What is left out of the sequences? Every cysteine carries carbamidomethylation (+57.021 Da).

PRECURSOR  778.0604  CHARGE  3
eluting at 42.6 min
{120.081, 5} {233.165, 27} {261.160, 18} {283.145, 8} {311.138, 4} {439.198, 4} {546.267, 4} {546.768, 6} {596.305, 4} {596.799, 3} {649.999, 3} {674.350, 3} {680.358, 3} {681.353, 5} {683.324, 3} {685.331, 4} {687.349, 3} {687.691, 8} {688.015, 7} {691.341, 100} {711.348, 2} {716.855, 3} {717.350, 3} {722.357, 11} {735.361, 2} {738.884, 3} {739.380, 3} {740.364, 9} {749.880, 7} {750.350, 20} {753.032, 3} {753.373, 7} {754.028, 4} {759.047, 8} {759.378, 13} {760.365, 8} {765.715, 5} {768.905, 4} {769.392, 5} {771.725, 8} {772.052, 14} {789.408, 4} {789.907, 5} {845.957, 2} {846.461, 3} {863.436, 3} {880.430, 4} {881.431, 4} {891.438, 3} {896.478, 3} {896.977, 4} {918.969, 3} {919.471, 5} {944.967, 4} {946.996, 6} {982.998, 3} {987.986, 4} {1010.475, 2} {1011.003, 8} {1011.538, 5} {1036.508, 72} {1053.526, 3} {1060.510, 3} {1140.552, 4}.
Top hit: IFPSYSYLEEDGKTEDVLVK [about even]
Neutral mass: 2331.159 Da
Explained peaks: 691.341 = y18+++, 1036.508 = y18++, 233.165 = a2, 261.160 = b2, 772.052 = p-H2O+++, 740.364 = y19+++, 681.353 = y12++, 120.081 = imm. F, 987.986 = y17++

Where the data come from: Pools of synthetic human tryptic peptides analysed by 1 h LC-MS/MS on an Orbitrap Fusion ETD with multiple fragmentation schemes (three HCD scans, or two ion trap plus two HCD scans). Conditions of this sample: run type: standard. Spectra were acquired by HCD fragmentation. Sample: chemically synthesised peptides.